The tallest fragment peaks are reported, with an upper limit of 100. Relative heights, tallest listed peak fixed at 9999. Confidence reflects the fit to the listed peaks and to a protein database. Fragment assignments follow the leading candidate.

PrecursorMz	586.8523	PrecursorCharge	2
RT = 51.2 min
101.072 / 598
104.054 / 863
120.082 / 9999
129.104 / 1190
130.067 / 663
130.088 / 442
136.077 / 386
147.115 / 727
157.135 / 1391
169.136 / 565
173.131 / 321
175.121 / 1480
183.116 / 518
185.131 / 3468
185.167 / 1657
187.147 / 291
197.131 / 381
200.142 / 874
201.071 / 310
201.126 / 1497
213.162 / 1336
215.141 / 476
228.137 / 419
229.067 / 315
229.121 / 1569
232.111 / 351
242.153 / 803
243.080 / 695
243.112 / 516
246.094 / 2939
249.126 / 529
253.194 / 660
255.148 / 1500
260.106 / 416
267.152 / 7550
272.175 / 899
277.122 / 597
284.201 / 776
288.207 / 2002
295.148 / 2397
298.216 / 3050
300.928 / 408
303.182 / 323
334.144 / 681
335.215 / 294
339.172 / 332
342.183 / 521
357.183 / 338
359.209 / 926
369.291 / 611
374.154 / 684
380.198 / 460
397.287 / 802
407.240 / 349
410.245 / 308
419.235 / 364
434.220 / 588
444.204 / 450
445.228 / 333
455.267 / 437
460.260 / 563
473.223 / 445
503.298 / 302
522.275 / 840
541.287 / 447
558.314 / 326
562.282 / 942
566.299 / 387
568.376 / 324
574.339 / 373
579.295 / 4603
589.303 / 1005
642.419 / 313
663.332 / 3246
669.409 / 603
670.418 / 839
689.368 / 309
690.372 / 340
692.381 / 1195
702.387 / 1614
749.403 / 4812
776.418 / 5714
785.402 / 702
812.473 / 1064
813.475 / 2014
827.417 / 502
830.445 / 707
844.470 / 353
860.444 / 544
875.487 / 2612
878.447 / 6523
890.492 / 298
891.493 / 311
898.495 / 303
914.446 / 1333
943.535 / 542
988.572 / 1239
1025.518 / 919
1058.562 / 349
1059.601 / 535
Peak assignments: 175.121 = y1+ +R; 303.182 = y2+ +Q; 434.220 = y3+ +M; 562.282 = y4+ +Q; 663.332 = y5+ +T; 776.418 = y6+ +L; 875.487 = y7+ +V; 988.572 = y8+ +L; 1059.601 = y9+ +A; 185.131 = b2+ +LA; 298.216 = b3+ +L; 397.287 = b4+ +V; 380.198 = y6-NH3++; 157.135 = a2+; 369.291 = a4+; 284.201 = internal ALV; 101.072 = immonium Q; 104.054 = immonium M
Possible peptides:
- LALVLTQMQR | confident
Molecular formula: C51H93N15O14S
Theoretical neutral mass: 1171.6747 Da
Error: +13.1 ppm
Backbone bonds with an ion: 9 of 9
Neutral mass: 1171.690 Da
Looks chimeric with: FFEGLGYSPR, 2+, precursor 586.80. Ions: 272.175 = y2+; 295.148 = b2+; 359.209 = y3+; 522.275 = y4+; 579.295 = y5+; 692.381 = y6+; 749.403 = y7+; 878.447 = y8+; 1025.518 = y9+

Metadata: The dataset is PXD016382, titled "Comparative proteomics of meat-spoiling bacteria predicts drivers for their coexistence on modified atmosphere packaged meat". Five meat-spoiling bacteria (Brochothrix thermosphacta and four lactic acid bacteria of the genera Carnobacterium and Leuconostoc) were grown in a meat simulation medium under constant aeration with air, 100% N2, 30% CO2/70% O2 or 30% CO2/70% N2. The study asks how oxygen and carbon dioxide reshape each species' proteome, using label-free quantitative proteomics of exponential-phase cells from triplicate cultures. Sample conditions: material: bacterial cells; medium: meat simulation medium; time: exponential growth phase. The proteins had been digested by trypsin. Acquired on Q Exactive HF-X with HCD.